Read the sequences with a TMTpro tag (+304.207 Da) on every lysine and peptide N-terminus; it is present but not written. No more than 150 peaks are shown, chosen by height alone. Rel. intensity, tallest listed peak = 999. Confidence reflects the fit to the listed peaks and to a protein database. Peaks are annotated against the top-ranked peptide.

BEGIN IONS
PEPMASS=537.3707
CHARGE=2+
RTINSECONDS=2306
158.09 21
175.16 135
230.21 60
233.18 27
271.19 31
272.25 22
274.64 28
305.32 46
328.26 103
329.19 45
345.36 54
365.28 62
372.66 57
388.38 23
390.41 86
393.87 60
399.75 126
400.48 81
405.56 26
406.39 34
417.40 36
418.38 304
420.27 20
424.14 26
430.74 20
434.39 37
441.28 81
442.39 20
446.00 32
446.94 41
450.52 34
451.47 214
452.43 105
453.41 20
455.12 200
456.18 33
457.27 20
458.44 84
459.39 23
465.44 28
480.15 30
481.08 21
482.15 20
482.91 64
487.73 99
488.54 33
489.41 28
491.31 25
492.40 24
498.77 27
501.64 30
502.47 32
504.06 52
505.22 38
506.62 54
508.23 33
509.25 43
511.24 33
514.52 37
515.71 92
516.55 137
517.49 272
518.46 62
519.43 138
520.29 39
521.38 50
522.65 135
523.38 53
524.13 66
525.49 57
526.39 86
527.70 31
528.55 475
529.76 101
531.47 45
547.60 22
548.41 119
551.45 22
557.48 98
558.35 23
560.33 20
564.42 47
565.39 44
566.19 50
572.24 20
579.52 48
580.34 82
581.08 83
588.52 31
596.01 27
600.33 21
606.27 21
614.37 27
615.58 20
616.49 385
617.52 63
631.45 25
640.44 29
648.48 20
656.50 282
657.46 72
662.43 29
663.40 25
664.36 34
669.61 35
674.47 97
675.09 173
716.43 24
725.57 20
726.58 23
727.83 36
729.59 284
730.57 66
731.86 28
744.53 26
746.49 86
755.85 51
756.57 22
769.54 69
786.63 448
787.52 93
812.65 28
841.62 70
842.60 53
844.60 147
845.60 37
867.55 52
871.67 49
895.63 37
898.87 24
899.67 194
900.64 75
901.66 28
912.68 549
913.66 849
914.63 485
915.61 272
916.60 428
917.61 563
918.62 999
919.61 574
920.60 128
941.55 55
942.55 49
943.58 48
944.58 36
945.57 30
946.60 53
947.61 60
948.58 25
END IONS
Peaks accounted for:
m/z 175.16: y1
m/z 345.36: y3
m/z 458.44: y4
m/z 557.48: y5
m/z 656.50: y6
m/z 418.38: b1
m/z 517.49: b2
m/z 616.49: b3
m/z 729.59: b4
m/z 786.63: b5
m/z 899.67: b6
m/z 328.26: y3-NH3
m/z 390.41: a1
m/z 588.52: a3
m/z 528.55: prec-H2O++
m/z 459.39: y4 isotope
m/z 518.46: b2 isotope
m/z 558.35: y5 isotope
m/z 617.52: b3 isotope
m/z 657.46: y6 isotope
m/z 730.57: b4 isotope
m/z 787.52: b5 isotope
m/z 900.64: b6 isotope
Putative peptide: LVVLGIR (0.75)
Neutral mass: 1072.727 Da

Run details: organism=Homo sapiens. Sample conditions: strain: HEK293T; material: cultured cells; extract: AHA-labelled newly synthesized proteins, streptavidin enrichment. Digestion was done with trypsin. Instrument used: Orbitrap Fusion Lumos. Fragmentation used: CID. Fragment tolerance: 0.5 m/z.